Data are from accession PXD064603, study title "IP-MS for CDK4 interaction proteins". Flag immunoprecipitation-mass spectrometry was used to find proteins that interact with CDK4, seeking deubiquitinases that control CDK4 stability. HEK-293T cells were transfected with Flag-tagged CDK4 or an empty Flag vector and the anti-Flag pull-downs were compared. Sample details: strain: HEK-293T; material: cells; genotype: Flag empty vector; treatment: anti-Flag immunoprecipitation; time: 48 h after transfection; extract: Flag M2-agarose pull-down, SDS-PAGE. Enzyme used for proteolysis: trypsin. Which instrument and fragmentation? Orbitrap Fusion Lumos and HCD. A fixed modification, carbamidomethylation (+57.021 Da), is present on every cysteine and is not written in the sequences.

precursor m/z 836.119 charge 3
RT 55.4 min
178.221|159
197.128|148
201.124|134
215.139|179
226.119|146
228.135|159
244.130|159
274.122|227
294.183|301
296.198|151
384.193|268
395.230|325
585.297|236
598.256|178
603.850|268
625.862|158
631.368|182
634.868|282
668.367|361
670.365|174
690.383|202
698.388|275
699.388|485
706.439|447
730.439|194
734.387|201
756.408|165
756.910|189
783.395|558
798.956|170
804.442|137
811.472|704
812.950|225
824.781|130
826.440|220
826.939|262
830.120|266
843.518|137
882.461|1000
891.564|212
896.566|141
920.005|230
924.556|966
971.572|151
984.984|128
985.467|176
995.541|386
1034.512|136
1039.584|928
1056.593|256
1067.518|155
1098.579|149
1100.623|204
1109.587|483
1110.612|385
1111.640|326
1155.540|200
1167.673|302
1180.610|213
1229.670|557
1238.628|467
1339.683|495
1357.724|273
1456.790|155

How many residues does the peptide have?
Length: 22 residues.

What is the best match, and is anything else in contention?
GERLELLIDKTENLVDSSVTFK, 99%

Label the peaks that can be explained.
y8 (882.461) | b8 (924.556) | b9 (1039.584) | b7 (811.472) | y7 (783.395) | y12 (1339.683) | b12^2 (699.388) | y10 (1109.587) | y11 (1238.628) | y9 (995.541) | y6 (668.367) | y3 (395.230) | b10 (1167.673) | y2 (294.183) | b11^2 (634.868) | b6 (698.388) | precursor-18^3 (830.120) | b5 (585.297) | b16^2 (920.005) | b14^2 (812.950) | b21^2 (1180.610) | b12-18^2 (690.383) | y13^2 (734.387) | b13^2+i (756.910) | b13^2 (756.408) | int. DK (244.130) | int. NL (228.135) | b11-18^2 (625.862) | b20-17^2 (1098.579) | b14-17^2 (804.442) | int. VT (201.124)

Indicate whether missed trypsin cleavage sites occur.
Uncut after R3 and K10; total 2.

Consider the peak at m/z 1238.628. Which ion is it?
The peak at m/z 1238.628 belongs to y11, i.e. the last 11 residues (ENLVDSSVTFK), charge 1+.

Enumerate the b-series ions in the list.
b5, b6, b7, b8, b9, b10, b11, b12, b13, b14, b16 and b21.